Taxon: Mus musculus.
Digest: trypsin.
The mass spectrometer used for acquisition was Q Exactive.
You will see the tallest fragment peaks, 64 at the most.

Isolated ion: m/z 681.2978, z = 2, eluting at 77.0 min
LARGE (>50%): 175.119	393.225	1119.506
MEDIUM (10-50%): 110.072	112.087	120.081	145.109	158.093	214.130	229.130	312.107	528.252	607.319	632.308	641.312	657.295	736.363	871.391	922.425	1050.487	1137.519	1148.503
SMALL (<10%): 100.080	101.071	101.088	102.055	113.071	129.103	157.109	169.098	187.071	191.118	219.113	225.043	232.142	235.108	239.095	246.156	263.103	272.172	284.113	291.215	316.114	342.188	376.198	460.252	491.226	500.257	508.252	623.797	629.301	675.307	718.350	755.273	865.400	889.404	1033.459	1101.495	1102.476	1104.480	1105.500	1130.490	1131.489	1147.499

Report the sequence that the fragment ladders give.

Precursor m/z = 681.2978, charge = 2+, neutral mass = 1360.581 Da.

The y-ion series, read from the C-terminus, with a start of 19.018 (water plus a proton):
y1 175.119: +156.101 = R
y2 246.156: +71.037 = A
y3 393.225: +147.069 = F
y4 508.252: +115.027 = D
y5 607.319: +99.067 = V
y6 736.363: +129.044 = E
y7 865.400: +129.037 = E
y8 922.425: +57.025 = G
y9 1050.487: +128.062 = Q
Subtracting the last y ion from MH+: 311.10 = S(+79.97) with the terminal +144.10

b ions, from the N-terminus, starting at a proton (1.007):
b1 312.107: +311.100 = S(+79.97) with the terminal +144.10
b(n) 755.273: +443.166 = an open gap

The peptide that matches is [+144.1021]-S[+79.9663]QGEEVDFAR, with a calculated mass of 1360.578 Da.

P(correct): 99%
Peak annotations:
mz,ion
175.119,y1 +R
246.156,y2 +A
393.225,y3 +F
508.252,y4 +D
607.319,y5 +V
736.363,y6 +E
865.400,y7 +E
922.425,y8 +G
1050.487,y9 +Q
312.107,b1 +[+144.1021]-S[+79.9663]
755.273,b5
157.109,y1-H2O
158.093,y1-NH3
229.130,y2-NH3
376.198,y3-NH3
491.226,y4-NH3
718.350,y6-H2O
1033.459,y9-NH3
342.188,b2-H3PO4
528.252,b4-H3PO4
657.295,b5-H3PO4
871.391,b7-H3PO4
284.113,a1
632.308,precursor-H3PO4²⁺
187.071,internal GE
191.118,internal FA-CO
219.113,internal FA
235.108,internal DF-CO
263.103,internal DF
316.114,internal GEE
101.071,Imm-Q
102.055,Imm-E
112.087,Imm-R-NH3
120.081,Imm-F
145.109,cleaved tag